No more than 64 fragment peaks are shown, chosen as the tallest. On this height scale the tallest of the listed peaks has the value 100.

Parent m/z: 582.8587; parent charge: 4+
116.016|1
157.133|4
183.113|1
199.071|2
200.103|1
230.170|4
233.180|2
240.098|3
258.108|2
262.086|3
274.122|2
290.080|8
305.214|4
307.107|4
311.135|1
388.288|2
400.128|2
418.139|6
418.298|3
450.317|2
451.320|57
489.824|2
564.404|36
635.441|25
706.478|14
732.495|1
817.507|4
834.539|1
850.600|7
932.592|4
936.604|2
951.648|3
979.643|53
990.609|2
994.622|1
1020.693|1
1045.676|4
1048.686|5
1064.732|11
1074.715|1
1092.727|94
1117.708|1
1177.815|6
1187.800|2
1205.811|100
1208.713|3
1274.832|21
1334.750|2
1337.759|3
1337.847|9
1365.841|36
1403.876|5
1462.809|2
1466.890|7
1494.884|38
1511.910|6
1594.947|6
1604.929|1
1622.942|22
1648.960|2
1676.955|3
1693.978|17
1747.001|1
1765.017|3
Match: [TMTpro]-LK[TMTpro]EIIC[Carbamidomethyl]EQAAIK[TMTpro]
Confidence: 0.99
Monoisotopic mass: 2327.4068 Da | Precursor error: -0.5 ppm | Explained intensity: 87% | From protein: Exocyst complex component 4 (Exoc4, Q62824) | Position in protein: 953-964 | Taxon: Rattus norvegicus | Precursor neutral mass: 2327.406 Da
Peaks accounted for: int QA at 200.10, int EQ-18 at 240.10, int EQ at 258.11, int C[Carbamidomethyl]E-28 at 262.09, int IC[Carbamidomethyl] at 274.12, int C[Carbamidomethyl]E at 290.08, tag ion at 305.21, int C[Carbamidomethyl]EQ-18 at 400.13, int C[Carbamidomethyl]EQ at 418.14, b1 at 418.30, y1 at 451.32, y2 at 564.40, y3 at 635.44, y4 at 706.48, y5-17 at 817.51, y5 at 834.54, b2 at 850.60, a3 at 951.65, b3 at 979.64, a4 at 1064.73, b4-18 at 1074.72, b4 at 1092.73, a5 at 1177.82, b5-18 at 1187.80, b5 at 1205.81, a6 at 1337.85, b6 at 1365.84, a7 at 1466.89, b7 at 1494.88, a8 at 1594.95, b8-18 at 1604.93, b8 at 1622.94, b9-17 at 1676.96, b9 at 1693.98, b10-18 at 1747.00, b10 at 1765.02

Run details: The sample was sourced from Rattus norvegicus. Recorded for this sample: material: hippocampus; time: aged (70 weeks old at start); tmt mix: ethanol gavage and water gavage rats; fraction: 14. Proteolysis: trypsin. What were the spectra measured on? Q Exactive HF.